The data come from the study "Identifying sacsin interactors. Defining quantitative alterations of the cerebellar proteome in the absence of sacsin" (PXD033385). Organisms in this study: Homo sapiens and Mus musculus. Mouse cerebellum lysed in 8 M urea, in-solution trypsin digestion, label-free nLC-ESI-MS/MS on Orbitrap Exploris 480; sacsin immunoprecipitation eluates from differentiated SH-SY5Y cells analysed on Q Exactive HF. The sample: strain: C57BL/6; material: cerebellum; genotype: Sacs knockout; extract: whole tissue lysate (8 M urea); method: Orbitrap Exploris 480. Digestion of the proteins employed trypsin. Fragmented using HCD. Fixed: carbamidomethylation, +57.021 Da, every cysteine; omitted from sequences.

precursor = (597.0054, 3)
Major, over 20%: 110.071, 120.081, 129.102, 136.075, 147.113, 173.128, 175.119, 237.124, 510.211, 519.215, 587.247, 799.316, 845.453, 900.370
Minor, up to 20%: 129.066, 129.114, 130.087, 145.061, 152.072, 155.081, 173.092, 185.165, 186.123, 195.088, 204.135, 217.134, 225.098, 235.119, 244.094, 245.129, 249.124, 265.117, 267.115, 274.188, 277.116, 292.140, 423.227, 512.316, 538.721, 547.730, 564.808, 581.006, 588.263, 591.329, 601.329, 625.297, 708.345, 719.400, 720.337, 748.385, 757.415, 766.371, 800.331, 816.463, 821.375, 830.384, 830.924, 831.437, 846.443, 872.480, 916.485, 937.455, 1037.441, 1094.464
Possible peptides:
1. KFSKPDLKPFTPEVR - firm, 99%
Modifications: none; Share of listed intensity explained: 16%; Protein: Microtubule-associated protein 1A (Map1a, Q9QYR6); Protein positions: 458-472; Protein's organism: Mus musculus; Observed mass: 1787.994 Da; Residues whose order the peaks leave open: K1-F2, S3-L7, T11-E13
Peak identities: 175.119 = y1, 274.188 = y2, 601.329 = y5, 748.385 = y6, 845.453 = y7, 423.227 = y7^2, 757.415 = y13^2, 816.463 = b7, 591.329 = parent-NH3^3, 120.081 = immonium F, 129.114 = immonium R